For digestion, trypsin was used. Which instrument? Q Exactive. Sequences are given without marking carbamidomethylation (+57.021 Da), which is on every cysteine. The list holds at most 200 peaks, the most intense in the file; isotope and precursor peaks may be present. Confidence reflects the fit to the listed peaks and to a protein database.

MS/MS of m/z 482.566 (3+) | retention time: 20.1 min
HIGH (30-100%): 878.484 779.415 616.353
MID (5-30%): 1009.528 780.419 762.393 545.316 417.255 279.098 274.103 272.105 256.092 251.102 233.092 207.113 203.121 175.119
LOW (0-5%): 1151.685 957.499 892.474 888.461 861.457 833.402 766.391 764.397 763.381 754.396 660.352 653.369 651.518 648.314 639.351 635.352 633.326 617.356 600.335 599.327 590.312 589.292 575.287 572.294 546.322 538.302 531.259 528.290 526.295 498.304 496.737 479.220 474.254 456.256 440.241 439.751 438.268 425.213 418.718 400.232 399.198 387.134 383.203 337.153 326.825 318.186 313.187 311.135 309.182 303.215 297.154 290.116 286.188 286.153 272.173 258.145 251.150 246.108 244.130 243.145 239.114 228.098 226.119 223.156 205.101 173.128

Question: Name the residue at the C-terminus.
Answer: Arginine [R].

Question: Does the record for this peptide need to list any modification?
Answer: No modifications to list.

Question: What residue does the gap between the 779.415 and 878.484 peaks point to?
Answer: A difference of 99.069 is observed; it matches valine (V), residue mass 99.068.

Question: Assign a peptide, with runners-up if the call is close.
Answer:
1. YDGTMVYAQNKR | almost certain

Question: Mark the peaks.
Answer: y(1) (175.119) | internal NK (243.145) | a(2) (251.102) | internal DGT-H2O (256.092) | internal GTM-H2O (272.105) | internal DGT (274.103) | b(2) (279.098) | y(2)-NH3 (286.188) | internal GTM (290.116) | y(2) (303.215) | y(3)-NH3 (400.232) | y(3) (417.255) | y(7)++ (439.751) | y(4)-NH3 (528.290) | y(4) (545.316) | y(4) isotope (546.322) | y(5)-NH3 (599.327) | y(5)-NH3 isotope (600.335) | y(5) (616.353) | y(5) isotope (617.356) | y(6)-NH3 (762.393) | y(6) (779.415) | y(6) isotope (780.419) | y(7)-NH3 (861.457) | y(7) (878.484) | y(8) (1009.528)

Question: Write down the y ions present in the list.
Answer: y1, y2, y3, y4, y5, y6, y7 and y8.

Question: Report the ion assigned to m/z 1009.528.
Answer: That's y(8) at m/z 1009.528, in other words the last 8 residues (MVYAQNKR), charge 1+.

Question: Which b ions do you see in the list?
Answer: b2.

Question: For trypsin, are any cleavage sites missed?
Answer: The number of missed sites is 1: after K11.